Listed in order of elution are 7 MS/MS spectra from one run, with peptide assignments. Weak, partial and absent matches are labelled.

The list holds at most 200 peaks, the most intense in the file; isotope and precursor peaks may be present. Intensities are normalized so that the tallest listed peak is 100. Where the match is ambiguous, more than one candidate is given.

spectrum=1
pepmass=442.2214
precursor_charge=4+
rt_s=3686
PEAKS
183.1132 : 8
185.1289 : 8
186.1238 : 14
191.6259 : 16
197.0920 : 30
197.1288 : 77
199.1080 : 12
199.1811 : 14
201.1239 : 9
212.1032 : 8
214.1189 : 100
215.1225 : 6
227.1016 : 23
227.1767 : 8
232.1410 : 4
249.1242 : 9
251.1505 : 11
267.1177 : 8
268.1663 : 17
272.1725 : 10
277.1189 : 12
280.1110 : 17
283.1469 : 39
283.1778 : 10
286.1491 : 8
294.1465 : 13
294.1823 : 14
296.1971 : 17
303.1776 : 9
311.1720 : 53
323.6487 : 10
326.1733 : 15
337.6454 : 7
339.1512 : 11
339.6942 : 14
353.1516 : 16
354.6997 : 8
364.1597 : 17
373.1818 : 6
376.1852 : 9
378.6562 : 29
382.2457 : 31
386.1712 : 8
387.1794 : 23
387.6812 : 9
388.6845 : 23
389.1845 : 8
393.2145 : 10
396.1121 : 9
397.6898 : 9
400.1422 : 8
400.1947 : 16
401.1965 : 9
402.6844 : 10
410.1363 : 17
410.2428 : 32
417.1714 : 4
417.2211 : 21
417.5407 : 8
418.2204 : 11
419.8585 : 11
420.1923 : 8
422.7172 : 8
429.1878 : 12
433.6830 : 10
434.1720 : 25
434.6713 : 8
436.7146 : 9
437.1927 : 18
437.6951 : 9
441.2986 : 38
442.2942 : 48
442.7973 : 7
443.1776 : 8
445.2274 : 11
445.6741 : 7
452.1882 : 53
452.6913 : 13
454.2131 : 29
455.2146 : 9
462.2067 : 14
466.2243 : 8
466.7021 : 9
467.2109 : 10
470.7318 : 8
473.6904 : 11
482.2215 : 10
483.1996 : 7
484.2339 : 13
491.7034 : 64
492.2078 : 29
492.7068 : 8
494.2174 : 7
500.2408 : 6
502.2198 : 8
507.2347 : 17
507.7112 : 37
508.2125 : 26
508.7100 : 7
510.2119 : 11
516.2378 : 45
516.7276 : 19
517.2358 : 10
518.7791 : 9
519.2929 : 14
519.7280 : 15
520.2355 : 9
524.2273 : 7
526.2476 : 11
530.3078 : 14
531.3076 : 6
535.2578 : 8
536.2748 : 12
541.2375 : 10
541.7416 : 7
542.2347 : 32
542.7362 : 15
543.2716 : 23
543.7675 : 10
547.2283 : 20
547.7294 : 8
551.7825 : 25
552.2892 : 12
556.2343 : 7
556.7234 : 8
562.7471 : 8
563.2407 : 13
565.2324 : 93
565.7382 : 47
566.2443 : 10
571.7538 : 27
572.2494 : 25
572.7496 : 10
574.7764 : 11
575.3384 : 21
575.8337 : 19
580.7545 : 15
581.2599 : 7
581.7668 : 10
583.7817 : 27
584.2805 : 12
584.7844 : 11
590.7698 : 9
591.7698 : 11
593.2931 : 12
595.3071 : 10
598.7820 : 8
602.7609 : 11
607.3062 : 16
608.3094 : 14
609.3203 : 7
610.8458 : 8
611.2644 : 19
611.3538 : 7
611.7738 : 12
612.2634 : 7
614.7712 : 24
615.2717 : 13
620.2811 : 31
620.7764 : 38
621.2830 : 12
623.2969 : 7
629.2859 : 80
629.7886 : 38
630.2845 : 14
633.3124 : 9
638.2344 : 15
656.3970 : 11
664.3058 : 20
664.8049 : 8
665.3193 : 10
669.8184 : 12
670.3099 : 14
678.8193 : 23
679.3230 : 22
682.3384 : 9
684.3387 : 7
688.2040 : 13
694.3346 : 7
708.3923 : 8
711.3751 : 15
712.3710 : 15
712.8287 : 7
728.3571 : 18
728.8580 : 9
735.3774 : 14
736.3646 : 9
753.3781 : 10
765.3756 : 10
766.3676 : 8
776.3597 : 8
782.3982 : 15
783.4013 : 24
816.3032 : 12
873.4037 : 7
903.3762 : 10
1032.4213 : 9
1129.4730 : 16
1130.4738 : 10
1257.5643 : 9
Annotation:
186.1238,a2
197.0920,b2-NH3
214.1189,b2
215.1225,b2 13C
283.1778,a3
294.1465,b3-NH3
294.1823,y2
296.1971,internal PVV
311.1720,b3
382.2457,a4
393.2145,b4-NH3
410.2428,b4
454.2131,y3
455.2146,y3 13C
571.7538,y9-H2O(2+)
580.7545,y9(2+)
581.2599,y9(2+) 13C
620.2811,y10-H2O(2+)
620.7764,y10-NH3(2+)
621.2830,y10-NH3(2+) 13C
629.2859,y10(2+)
629.7886,y10(2+) 13C
630.2845,y10(2+) 13C2
669.8184,y11-H2O(2+)
670.3099,y11-NH3(2+)
678.8193,y11(2+)
679.3230,y11(2+) 13C
728.3571,y12(2+)
728.8580,y12(2+) 13C
1257.5643,y10
Call: VNPVVPEVVNQVC[+57.0215]FK with a calcium ion in place of two protons (+37.947 Da); the site is not settled
Confidence: fairly confident, 90%

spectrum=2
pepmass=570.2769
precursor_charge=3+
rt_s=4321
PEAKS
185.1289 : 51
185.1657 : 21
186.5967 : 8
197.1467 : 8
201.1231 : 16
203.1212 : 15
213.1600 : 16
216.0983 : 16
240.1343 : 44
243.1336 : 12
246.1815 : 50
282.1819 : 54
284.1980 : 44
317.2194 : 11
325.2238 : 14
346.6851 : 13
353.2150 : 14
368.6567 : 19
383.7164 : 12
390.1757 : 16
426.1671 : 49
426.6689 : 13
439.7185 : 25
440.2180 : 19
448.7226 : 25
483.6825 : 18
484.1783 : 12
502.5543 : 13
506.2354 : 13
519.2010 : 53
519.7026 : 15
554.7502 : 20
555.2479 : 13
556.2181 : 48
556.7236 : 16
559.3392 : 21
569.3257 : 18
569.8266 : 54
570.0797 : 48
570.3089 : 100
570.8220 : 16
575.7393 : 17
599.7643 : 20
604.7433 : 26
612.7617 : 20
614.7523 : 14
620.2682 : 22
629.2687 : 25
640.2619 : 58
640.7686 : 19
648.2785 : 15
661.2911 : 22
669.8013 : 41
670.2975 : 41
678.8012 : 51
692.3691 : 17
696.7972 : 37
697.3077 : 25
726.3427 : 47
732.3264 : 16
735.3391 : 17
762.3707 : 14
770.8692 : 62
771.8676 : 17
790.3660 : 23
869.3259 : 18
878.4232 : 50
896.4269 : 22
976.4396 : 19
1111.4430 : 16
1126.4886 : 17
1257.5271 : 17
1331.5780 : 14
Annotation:
240.1343,b3
246.1815,y2
282.1819,internal PAI
284.1980,internal AIV
317.2194,y3
325.2238,a4
353.2150,b4
439.7185,y8-H2O(2+)
440.2180,y8-H2O(2+) 13C
448.7226,y8(2+)
506.2354,y9(2+)
554.7502,y10-H2O(2+)
555.2479,y10-H2O(2+) 13C
559.3392,y5
620.2682,y11-H2O(2+)
629.2687,y11(2+)
669.8013,y12-H2O(2+)
670.2975,y12-H2O(2+) 13C
678.8012,y12(2+)
726.3427,y13-H2O(2+)
735.3391,y13(2+)
770.8692,y14(2+)
878.4232,y8-H2O
896.4269,y8
1126.4886,y10
1257.5271,y11
Call: APAIVMDDADLELAVK plus a calcium ion in place of two protons (+37.947 Da), site not determined
Confidence: fairly confident, 90%

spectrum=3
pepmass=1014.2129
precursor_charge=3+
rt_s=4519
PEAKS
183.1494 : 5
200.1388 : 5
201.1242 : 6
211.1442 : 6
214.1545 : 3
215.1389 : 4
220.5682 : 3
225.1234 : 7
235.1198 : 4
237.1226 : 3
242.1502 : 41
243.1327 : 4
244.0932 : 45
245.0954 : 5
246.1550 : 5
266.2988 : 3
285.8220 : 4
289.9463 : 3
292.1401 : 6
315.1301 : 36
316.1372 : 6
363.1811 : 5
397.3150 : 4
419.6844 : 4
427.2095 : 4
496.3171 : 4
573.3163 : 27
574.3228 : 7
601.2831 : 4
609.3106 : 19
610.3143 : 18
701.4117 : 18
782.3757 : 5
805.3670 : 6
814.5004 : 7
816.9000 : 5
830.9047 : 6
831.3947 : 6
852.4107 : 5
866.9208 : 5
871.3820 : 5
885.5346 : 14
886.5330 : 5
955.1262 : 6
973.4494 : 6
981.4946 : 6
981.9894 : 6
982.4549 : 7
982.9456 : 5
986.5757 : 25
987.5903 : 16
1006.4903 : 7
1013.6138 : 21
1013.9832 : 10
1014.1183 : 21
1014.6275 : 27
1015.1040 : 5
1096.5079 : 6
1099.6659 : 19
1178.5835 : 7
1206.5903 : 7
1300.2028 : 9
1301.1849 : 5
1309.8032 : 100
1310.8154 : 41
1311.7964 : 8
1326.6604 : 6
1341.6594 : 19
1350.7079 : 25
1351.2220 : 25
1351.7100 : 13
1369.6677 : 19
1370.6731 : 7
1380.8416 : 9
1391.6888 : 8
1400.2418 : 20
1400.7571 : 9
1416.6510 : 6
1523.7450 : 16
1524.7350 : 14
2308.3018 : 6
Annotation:
183.1494,internal PL-CO
201.1242,internal VT
211.1442,internal PL
214.1545,a2
215.1389,internal LT
225.1234,b2-NH3
242.1502,b2
243.1327,internal EL
292.1401,internal PGH
496.3171,internal PLLTA
573.3163,y5
574.3228,y5 13C
701.4117,y6
814.5004,y7
830.9047,b16(2+)
885.5346,y8
886.5330,y8 13C
986.5757,y9
1099.6659,y10
1206.5903,b12
1300.2028,y25(2+)
1309.8032,y12
1310.8154,y12 13C
1341.6594,a13
1350.7079,y26(2+)
1369.6677,b13
1370.6731,b13 13C
1380.8416,y13
1400.2418,y27(2+)
1523.7450,b15
Call: IQVTGSEGELGIYPGHAPLLTAIKPGMIR plus a sodium ion in place of a proton (+21.982 Da), site not determined
Confidence: fairly confident, 90%

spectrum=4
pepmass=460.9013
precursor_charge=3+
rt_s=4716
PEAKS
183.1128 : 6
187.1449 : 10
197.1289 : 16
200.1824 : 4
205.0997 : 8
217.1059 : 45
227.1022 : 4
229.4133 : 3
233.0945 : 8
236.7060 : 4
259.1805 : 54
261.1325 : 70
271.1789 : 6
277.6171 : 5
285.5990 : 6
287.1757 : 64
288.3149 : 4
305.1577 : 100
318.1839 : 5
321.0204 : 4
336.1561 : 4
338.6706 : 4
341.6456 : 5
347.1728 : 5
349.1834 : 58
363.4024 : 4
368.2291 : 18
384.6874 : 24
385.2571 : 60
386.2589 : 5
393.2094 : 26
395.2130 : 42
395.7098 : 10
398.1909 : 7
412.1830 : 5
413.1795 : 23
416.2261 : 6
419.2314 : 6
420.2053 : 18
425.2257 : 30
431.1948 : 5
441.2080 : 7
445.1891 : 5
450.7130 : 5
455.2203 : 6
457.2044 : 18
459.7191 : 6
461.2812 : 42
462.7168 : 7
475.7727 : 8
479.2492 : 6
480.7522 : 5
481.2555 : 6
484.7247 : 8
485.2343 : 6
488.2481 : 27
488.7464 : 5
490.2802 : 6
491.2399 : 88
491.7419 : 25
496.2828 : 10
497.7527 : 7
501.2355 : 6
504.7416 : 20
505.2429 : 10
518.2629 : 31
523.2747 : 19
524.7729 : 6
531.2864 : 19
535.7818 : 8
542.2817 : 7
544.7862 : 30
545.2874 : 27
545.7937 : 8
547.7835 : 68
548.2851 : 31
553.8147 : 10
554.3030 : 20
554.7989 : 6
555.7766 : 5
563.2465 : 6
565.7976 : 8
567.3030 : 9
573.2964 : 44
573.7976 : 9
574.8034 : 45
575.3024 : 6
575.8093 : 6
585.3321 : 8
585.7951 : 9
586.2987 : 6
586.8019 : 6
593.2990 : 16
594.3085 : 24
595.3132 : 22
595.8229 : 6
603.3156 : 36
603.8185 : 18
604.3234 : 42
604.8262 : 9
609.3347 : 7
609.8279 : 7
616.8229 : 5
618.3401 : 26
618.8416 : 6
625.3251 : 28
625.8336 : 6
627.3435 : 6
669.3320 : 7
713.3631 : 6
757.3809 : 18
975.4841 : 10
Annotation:
205.0997,a2
233.0945,b2
271.1789,y2-NH3
318.1839,a3
368.2291,y3-NH3
385.2571,y3
386.2589,y3 13C
455.2203,parent-NH3(3+)
480.7522,y8-H2O(2+)
481.2555,y8-H2O(2+) 13C
496.2828,y4-H2O
518.2629,y9(2+)
565.7976,y10-H2O(2+)
574.8034,y10(2+)
575.3024,y10(2+) 13C
575.8093,y10(2+) 13C2
585.3321,y5
616.8229,y11-NH3(2+)
625.3251,y11(2+)
Call: MTIGEIIAEPLR and a calcium ion in place of two protons (+37.947 Da), position not fixed by the fragments
Confidence: tentative, 40%

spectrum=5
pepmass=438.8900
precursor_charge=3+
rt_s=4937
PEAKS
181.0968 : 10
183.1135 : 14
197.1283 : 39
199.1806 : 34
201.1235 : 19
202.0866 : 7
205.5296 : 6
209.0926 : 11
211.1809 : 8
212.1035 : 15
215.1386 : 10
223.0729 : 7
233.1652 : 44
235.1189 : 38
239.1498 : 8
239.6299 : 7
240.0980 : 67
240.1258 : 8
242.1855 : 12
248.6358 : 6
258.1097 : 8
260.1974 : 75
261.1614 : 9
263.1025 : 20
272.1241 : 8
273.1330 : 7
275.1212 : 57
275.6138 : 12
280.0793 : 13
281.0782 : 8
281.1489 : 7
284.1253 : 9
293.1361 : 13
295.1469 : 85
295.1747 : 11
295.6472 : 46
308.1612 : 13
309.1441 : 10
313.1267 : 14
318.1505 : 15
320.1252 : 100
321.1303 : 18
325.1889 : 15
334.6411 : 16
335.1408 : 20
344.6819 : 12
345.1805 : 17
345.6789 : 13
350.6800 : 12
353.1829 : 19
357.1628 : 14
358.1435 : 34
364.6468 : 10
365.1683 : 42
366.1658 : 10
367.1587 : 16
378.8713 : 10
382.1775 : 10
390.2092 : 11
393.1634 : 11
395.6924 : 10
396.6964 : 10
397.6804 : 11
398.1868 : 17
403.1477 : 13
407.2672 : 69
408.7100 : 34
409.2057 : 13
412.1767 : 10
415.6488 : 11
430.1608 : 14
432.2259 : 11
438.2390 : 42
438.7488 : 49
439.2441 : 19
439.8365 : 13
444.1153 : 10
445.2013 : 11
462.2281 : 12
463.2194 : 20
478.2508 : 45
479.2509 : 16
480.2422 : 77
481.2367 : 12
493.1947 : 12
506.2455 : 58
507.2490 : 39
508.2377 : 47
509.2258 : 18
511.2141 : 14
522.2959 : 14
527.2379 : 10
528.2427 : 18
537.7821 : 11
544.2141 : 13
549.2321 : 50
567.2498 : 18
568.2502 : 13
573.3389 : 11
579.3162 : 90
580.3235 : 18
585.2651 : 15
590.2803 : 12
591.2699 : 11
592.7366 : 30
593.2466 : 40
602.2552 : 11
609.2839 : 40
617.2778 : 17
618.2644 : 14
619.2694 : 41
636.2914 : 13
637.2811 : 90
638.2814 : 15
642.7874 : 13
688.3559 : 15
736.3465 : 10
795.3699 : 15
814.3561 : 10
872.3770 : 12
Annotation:
242.1855,y2-H2O
260.1974,y2
367.1587,a3
407.2672,y3
480.2422,a4
508.2377,b4
522.2959,y4
579.3162,y5
580.3235,y5 13C
609.2839,a5
619.2694,b5-H2O
637.2811,b5
638.2814,b5 13C
736.3465,b6
Call: EQLLEVGDFLK + an aluminium ion in place of three protons (+23.958 Da) (site open)
Confidence: fairly confident, 90%

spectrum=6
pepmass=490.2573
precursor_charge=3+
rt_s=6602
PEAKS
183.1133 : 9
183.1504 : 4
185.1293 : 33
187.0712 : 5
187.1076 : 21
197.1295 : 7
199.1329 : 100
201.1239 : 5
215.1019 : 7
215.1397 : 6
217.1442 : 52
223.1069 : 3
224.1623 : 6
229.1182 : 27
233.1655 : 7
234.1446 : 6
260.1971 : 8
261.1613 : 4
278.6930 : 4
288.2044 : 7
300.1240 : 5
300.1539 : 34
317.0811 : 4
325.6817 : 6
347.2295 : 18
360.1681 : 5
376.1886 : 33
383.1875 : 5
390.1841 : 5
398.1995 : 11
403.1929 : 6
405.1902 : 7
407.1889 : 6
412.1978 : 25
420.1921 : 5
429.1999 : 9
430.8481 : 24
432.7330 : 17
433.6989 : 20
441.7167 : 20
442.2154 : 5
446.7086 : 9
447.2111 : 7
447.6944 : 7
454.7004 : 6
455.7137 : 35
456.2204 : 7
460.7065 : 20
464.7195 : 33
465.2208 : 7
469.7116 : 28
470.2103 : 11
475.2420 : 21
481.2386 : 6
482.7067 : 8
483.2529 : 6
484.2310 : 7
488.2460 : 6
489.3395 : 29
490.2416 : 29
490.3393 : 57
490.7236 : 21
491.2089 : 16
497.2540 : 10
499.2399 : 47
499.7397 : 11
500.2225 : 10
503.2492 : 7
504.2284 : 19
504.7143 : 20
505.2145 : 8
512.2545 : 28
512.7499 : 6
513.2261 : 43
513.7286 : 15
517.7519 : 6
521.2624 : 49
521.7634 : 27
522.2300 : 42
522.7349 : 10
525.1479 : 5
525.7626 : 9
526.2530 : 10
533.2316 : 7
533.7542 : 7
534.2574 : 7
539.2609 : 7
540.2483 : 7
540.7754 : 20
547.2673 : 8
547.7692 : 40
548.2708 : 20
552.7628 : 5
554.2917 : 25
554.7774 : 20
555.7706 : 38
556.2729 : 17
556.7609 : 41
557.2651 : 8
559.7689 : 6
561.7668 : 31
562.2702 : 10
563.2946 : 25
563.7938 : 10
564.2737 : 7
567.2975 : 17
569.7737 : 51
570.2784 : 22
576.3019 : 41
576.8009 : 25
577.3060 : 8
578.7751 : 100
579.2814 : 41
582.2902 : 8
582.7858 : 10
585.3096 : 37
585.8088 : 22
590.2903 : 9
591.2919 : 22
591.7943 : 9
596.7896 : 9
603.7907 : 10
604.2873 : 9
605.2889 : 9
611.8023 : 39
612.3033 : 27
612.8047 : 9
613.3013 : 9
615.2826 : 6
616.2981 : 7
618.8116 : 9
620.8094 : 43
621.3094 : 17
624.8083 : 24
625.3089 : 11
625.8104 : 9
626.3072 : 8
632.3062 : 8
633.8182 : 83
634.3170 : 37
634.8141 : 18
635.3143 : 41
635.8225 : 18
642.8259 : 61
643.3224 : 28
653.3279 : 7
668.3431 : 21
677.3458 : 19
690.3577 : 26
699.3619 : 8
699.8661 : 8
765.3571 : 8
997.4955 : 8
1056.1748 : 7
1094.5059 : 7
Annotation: none made
Call: no reliable match

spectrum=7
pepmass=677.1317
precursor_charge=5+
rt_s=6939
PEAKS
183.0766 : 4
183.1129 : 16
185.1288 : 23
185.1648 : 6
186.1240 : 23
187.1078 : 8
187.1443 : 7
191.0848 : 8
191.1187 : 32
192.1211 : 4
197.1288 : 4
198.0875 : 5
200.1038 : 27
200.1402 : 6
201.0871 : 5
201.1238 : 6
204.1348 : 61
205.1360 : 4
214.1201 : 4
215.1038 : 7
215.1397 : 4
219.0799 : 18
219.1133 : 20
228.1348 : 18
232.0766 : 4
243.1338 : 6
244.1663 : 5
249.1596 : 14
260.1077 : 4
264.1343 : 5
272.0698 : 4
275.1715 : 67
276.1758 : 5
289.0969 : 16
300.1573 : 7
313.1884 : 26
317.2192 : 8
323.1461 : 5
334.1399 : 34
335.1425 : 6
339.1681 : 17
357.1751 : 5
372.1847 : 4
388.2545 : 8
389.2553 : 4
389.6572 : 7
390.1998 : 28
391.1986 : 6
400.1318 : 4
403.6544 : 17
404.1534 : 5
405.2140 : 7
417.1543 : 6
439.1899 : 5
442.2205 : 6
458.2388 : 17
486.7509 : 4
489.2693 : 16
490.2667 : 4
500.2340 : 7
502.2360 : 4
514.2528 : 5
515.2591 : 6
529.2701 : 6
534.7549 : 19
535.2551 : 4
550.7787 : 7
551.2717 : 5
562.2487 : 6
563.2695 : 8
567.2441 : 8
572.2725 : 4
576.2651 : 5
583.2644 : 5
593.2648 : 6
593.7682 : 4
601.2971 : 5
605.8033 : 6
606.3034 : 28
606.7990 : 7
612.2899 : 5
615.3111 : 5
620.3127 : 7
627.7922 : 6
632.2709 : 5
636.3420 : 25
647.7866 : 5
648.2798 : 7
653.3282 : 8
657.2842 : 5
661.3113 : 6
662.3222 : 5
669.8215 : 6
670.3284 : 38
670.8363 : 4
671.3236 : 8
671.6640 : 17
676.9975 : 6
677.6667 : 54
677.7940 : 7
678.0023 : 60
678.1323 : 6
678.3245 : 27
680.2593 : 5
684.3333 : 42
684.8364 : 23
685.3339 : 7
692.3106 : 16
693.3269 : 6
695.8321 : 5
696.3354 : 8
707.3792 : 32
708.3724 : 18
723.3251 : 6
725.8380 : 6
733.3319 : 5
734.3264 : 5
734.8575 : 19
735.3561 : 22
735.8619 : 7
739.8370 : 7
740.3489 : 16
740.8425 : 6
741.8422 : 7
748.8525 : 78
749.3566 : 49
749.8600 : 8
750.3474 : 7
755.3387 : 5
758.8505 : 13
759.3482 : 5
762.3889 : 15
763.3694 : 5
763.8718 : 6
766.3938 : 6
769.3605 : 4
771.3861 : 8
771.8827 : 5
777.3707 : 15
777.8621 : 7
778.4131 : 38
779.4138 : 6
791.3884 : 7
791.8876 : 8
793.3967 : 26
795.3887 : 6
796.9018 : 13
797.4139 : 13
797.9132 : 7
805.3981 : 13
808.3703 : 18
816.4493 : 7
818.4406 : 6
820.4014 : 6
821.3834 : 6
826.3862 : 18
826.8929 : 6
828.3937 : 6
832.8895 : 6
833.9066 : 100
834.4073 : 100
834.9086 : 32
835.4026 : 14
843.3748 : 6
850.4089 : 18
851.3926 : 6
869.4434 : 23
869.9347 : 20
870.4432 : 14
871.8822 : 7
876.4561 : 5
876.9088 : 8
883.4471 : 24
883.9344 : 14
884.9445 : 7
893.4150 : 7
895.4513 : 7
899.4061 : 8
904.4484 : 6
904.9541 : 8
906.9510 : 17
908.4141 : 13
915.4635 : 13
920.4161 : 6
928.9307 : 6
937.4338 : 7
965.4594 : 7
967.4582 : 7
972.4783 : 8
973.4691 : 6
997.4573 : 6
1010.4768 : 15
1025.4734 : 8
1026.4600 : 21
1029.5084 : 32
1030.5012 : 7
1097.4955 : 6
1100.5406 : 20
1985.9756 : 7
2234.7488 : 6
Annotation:
186.1240,y2-H2O
187.1078,y2-NH3
204.1348,y2
205.1360,y2 13C
244.1663,y5(2+)
275.1715,y3
276.1758,y3 13C
388.2545,y4
389.2553,y4 13C
1100.5406,b9
Call: VWVNNQEVMEHQGGYTPFEADVTPYVIAGK picked at isotope +3
Confidence: tentative, 55%

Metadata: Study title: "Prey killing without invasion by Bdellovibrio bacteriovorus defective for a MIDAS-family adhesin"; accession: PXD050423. Experimental condition: organism: Escherichia coli prey with Bdellovibrio bacteriovorus predator; strain: B. bacteriovorus HD100 Δbd0875 on E. coli S17-1; material: empty bdelloplasts enriched by Percoll gradient; genotype: predator deletion of bd0875 (MIDAS adhesin). The digesting enzyme was trypsin. Mass spectrometer Q Exactive, fragmentation HCD.